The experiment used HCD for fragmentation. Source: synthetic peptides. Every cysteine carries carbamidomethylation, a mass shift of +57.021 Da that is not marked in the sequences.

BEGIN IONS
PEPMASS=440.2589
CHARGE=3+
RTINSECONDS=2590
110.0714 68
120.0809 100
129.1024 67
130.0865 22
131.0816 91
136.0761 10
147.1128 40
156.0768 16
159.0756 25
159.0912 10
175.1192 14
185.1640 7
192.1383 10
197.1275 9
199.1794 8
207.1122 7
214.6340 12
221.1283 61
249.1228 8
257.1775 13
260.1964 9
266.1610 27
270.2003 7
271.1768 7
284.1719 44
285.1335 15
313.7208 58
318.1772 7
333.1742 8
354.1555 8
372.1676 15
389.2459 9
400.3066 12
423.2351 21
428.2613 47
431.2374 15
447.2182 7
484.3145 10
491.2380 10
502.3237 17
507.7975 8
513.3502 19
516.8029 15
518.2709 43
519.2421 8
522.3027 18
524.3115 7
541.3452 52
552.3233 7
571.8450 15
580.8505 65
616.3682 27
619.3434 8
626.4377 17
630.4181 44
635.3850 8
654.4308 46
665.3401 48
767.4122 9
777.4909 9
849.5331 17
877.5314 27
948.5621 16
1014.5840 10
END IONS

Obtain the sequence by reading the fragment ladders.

Precursor m/z 440.2589, charge 3+, neutral mass 1317.755 Da.

y ions read from the C-terminal end; the starting point is water plus a proton (19.018):
y1 147.1128: +128.0950 = K
y2 284.1719: +137.0591 = H
y3 431.2374: +147.0655 = F
y4 518.2709: +87.0335 = S
y5 665.3401: +147.0692 = F
Going from the last y ion to the whole peptide (MH+): 653.42 = an open gap

Stepping through the b ions from the N-terminus, beginning from a proton (1.007):
b2 159.0756: +158.0683 = a gap that fits A + S, or G + T (order open)
b4 428.2613: +269.1857 = a gap that fits L/I + R (order open)
b5 541.3452: +113.0839 = L/I
b6 654.4308: +113.0856 = L/I

What the steps support is [158.0683 Da][269.1857 Da]LLFSFHK; they leave the rest open. Leu and Ile weigh the same, so both are written L.

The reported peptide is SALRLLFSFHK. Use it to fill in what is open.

The gap of 158.0683 is SA, calculated 158.069.
The gap of 269.1857 is LR, calculated 269.185.
Total: 1317.756 Da calculated, 1317.755 Da from the precursor.

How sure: firm
Annotation:
110.0714 Imm-H
120.0809 Imm-F
129.1024 y1-H2O
130.0865 y1-NH3
131.0816 a2
147.1128 y1
159.0756 b2
214.6340 b4^2+
266.1610 y2-H2O
271.1768 b5^2+
284.1719 y2
285.1335 internal-FH
333.1742 y5^2+
354.1555 internal-SFH-H2O
372.1676 internal-SFH
428.2613 b4
431.2374 y3
513.3502 a5
518.2709 y4
524.3115 y8^2+
541.3452 b5
571.8450 y9-H2O^2+
580.8505 y9^2+
616.3682 y10^2+
626.4377 a6
654.4308 b6
665.3401 y5